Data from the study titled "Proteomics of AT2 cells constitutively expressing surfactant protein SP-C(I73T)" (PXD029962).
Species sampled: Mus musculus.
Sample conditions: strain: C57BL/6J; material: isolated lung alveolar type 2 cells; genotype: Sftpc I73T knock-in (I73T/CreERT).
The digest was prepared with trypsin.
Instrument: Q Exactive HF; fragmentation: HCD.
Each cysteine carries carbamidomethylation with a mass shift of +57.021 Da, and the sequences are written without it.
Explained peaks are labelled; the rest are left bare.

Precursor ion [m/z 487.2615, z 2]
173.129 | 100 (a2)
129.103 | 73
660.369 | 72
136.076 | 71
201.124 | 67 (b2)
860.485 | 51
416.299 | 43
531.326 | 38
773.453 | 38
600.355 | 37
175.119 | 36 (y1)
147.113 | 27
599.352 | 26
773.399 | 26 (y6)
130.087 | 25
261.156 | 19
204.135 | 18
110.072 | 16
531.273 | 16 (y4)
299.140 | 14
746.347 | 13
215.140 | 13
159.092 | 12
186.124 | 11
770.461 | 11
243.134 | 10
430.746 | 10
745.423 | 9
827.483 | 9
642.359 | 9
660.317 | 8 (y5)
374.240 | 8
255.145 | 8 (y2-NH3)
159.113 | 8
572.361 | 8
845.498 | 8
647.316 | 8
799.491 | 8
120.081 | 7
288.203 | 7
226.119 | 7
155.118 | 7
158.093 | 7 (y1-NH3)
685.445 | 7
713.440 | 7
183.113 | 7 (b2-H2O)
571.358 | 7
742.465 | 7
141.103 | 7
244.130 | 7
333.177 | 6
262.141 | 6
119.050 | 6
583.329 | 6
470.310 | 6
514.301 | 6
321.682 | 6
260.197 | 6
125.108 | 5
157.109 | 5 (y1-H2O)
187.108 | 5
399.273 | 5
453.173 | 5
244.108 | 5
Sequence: TVLEMQPR (confidence 98%)
Modifications: none | Calculated mass: 972.5063 Da | Precursor mass error: +2.3 ppm | Backbone bonds with an ion: 4 of 7 | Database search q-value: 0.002 | Precursor neutral mass: 972.508 Da